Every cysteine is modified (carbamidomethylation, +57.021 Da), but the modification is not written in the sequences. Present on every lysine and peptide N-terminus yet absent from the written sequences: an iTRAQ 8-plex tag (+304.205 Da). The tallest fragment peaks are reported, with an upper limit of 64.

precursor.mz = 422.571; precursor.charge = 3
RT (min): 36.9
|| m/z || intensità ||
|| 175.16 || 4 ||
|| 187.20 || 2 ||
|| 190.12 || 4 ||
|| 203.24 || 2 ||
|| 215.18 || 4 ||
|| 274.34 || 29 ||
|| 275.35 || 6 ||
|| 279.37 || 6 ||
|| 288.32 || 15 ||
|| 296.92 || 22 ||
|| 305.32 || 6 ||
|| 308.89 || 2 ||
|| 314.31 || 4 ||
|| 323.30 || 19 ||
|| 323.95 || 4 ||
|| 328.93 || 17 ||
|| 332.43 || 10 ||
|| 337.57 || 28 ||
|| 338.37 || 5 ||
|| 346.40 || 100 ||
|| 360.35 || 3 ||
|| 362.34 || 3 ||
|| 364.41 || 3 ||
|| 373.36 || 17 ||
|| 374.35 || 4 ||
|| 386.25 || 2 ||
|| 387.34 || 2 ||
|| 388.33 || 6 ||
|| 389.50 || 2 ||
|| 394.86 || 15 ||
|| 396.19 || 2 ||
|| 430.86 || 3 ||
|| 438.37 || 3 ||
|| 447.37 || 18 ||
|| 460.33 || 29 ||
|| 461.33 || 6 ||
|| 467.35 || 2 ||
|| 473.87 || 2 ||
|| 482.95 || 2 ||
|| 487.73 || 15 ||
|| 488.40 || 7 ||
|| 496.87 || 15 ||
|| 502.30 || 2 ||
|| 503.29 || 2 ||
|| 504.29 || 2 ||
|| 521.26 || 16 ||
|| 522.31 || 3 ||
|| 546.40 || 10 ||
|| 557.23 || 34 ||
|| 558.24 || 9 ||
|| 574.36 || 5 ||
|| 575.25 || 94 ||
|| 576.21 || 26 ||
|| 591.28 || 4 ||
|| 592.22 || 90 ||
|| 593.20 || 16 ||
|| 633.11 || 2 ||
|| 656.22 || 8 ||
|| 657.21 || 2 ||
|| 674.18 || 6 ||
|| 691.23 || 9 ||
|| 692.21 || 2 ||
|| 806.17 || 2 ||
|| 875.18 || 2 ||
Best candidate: TDAVDSVVR
Confidence in the match: very strong, 99%
Monoisotopic mass: 1264.6930 Da; Intensity explained: 74%; Cleavages seen: 8 of 8; From protein: Staphylococcal nuclease domain-containing protein 1 (Snd1, Q66X93); Protein positions: 810-818; Precursor neutral mass: 1264.691 Da; Residues the ladder does not order: none
Annotation:
  175.16 y1
  274.34 y2
  288.32 y5++
  296.92 b3++
  337.57 y6++ or b4-H2O++
  346.40 b4++
  373.36 y3 or y7++
  394.86 b5-H2O++
  430.86 y8++
  447.37 b6++
  460.33 y4
  461.33 y4 13C
  487.73 b7-H2O++
  496.87 b7++
  521.26 b2
  522.31 b2 13C
  546.40 b8++
  574.36 b3-H2O
  575.25 y5
  576.21 y5 13C
  592.22 b3
  593.20 b3 13C
  691.23 b4
  692.21 b4 13C

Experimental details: The sample comes from Rattus rattus. Conditions of this sample: material: INS-1E insulinoma cells; strain: INS-1E. Enzymatic digestion was performed using trypsin. Mass spectrometer: LTQ Orbitrap Velos. Fragmentation method: CID. Fragment tolerance: 0.5 m/z.